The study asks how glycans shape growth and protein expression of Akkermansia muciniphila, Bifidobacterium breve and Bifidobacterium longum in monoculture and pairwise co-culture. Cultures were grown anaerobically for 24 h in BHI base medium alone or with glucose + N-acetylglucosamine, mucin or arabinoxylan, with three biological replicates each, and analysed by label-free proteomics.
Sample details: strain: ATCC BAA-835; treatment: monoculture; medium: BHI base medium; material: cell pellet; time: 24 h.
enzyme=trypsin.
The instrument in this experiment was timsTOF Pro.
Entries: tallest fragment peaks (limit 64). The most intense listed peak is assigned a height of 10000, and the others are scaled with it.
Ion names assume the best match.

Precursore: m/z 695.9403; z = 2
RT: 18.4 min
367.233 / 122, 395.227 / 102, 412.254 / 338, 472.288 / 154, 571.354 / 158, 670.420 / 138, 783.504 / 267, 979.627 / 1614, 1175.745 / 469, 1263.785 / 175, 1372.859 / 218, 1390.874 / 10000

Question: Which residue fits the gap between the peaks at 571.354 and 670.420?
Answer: The gap equals 99.066 and corresponds to valine (V), which has a residue mass of 99.068.

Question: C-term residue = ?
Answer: Arginine, R.

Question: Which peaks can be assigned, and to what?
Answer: 472.288 [y4] | 571.354 [y5 +V] | 670.420 [y6 +V] | 783.504 [y7 +L] | 979.627 [y9 +PV] | 1175.745 [y11 +PV] | 412.254 [b4] | 395.227 [b4-NH3] | 1390.874 [precursor]

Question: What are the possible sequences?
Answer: KSPVPVLVVPVTR - 99%

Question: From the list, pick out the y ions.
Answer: y4, y5, y6, y7, y9 and y11.

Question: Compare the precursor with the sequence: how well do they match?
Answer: The expected m/z is 695.9427, making the error -3.4 ppm.